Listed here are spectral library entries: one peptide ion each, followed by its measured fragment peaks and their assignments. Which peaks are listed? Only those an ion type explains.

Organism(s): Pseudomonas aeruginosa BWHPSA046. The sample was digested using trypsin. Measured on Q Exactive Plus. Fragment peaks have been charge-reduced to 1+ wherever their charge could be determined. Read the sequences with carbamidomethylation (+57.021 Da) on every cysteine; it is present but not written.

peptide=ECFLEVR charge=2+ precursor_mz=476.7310
(72.082,31) [immonium V],
(86.097,100) [immonium L/I],
(102.056,16) [a1],
(120.081,53) [immonium F],
(175.120,19) [y1],
(272.070,19) [b2-H2O],
(274.188,14) [y2],
(332.196,5) [y5++],
(403.232,27) [y3],
(516.313,15) [y4],
(663.379,40) [y5]
Estimated confidence: near certain, 98%

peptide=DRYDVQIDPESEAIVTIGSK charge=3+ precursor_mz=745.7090
(258.144,25) [internal IGS],
(505.298,32) [y5],
(550.222,27) [b4],
(604.363,48) [y6],
(649.294,32) [b5],
(777.354,100) [b6],
(788.489,34) [y8],
(890.434,28) [b7],
(1004.566,43) [y10],
(1133.605,21) [y11],
(1230.658,54) [y12]
Estimated confidence: near certain, 99%